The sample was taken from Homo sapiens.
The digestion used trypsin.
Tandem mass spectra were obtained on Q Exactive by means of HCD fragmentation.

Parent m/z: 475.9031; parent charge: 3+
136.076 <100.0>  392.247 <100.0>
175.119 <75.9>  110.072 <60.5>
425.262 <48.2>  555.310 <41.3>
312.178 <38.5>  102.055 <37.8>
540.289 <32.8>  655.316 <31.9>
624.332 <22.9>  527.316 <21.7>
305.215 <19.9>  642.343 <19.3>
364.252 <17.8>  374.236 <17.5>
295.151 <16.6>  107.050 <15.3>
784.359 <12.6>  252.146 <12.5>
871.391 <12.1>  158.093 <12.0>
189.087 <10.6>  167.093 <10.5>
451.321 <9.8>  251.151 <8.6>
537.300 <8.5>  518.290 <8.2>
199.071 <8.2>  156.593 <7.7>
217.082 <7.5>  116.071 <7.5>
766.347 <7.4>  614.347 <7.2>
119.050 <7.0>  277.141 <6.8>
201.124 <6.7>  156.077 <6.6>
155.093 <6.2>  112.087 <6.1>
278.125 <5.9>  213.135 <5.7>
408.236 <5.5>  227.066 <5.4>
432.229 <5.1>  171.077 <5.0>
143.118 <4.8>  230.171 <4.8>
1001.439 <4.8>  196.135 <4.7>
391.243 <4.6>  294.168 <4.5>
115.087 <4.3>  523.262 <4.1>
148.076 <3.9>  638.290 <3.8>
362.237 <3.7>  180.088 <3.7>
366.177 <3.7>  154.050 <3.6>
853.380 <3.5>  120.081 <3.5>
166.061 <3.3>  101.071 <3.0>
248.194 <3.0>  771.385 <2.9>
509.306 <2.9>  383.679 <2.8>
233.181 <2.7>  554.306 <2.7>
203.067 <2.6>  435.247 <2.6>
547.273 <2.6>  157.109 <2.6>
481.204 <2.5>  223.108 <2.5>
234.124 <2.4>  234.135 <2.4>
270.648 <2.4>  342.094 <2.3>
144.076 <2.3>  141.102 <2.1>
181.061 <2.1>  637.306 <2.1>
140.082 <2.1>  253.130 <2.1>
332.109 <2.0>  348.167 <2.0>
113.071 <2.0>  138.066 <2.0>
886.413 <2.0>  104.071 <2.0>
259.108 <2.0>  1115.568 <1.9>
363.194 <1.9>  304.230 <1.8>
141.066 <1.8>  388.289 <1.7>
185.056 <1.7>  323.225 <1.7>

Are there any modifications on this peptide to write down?
Yes. Present: a TMTpro tag on the N-terminus.

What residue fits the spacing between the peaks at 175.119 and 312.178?
A gap of 137.059 fits histidine (H), residue mass 137.059.

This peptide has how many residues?
A total of 9 residues.

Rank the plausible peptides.
(tmtpro)-SYSEDDIHR (confidence 0.99)

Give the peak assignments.
102.055 -> imm. E, 110.072 -> imm. H, 112.087 -> imm. R-NH3, 136.076 -> imm. Y, 156.593 -> y2 2+, 157.109 -> y1-H2O, 158.093 -> y1-NH3, 175.119 -> y1, 189.087 -> internal SE-CO, 199.071 -> internal SE-H2O, 213.135 -> y3 2+, 217.082 -> internal SE, 251.151 -> internal IH, 270.648 -> y4 2+, 294.168 -> y2-H2O, 295.151 -> y2-NH3, 305.215 -> intact tag, 312.178 -> y2, 332.109 -> internal SED, 364.252 -> a1, 366.177 -> internal DIH, 383.679 -> y6-H2O 2+, 392.247 -> b1, 408.236 -> y3-NH3, 425.262 -> y3, 481.204 -> internal DDIH, 523.262 -> y4-NH3, 527.316 -> a2, 537.300 -> b2-H2O, 540.289 -> y4, 555.310 -> b2, 614.347 -> a3, 624.332 -> b3-H2O, 637.306 -> y5-H2O, 638.290 -> y5-NH3, 642.343 -> b3, 655.316 -> y5, 766.347 -> y6-H2O, 771.385 -> b4, 784.359 -> y6, 853.380 -> y7-H2O, 871.391 -> y7, 886.413 -> b5, 1001.439 -> b6

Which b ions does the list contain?
b1, b2, b3, b4, b5 and b6.

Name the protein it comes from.
YTH domain-containing family protein 1 (YTHDF1, Q9BYJ9), residues 396 to 404; it is shared, with other genes numbering 2.

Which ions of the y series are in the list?
y1, y2, y3, y4, y5, y6 and y7.